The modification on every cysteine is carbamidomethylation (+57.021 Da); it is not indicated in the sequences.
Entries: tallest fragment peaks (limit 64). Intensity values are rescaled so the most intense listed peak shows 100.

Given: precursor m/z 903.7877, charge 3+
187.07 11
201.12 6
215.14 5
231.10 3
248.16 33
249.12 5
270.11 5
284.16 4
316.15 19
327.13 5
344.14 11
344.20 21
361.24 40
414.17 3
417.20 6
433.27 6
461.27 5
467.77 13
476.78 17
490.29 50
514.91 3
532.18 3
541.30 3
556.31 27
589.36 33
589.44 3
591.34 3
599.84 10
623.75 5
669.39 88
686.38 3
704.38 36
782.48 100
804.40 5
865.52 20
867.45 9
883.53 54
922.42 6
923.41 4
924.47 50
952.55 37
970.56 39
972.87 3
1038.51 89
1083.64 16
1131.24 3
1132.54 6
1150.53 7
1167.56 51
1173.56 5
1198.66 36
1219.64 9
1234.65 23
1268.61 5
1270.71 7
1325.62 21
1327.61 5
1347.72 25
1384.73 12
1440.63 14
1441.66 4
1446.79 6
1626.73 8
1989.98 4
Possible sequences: {"KGAGEILLTSIDADGTENGYDVELTK": "almost certain"}
PTMs: none
Calculated monoisotopic mass: 2708.3392 Da
Error: +0.8 ppm
Matched intensity: 81%
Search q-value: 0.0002
From protein: Imidazole glycerol phosphate synthase subunit HisF (hisF, A0A060HT02)
Protein positions: 183-208
Taxon: Nitrososphaera viennensis
Measured neutral mass: 2708.341 Da
Order not fixed by the main ion series: K1-I6, A13-D14, T25-K26
Ions assigned: {"b8": 782.48, "y9": 1038.51, "b7": 669.39, "b9": 883.53, "y10": 1167.56, "y4": 490.29, "y8": 924.47, "y3": 361.24, "b10": 970.56, "b10-H2O": 952.55, "b12": 1198.66, "y6": 704.38, "y2": 248.16, "y5": 589.36, "b6": 556.31, "y12": 1325.62, "b9-H2O": 865.52, "internal SID": 316.15, "b10-H2O 2+": 476.78, "b11": 1083.64, "b14": 1384.73, "internal DVE": 344.14, "internal GE": 187.07, "b12 2+": 599.84, "y7": 867.45, "y15": 1626.73, "y10-NH3": 1150.53, "internal TSID": 417.20, "internal SI": 201.12, "internal LT": 215.14, "y11": 1268.61, "y6-H2O": 686.38, "internal TE": 231.10}

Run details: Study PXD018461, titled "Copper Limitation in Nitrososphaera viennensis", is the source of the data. Sample origin: Nitrososphaera viennensis EN76. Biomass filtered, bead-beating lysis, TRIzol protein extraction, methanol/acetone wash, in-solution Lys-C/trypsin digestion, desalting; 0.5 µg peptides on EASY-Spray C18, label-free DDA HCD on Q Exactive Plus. Sample conditions: strain: EN76; material: cells; treatment: copper limitation (TETA chelator); time: 13 days; extract: TRIzol protein extract. The digest was prepared with trypsin. These spectra were measured on Q Exactive Plus. Fragment peaks have been charge-reduced to 1+ wherever their charge could be determined.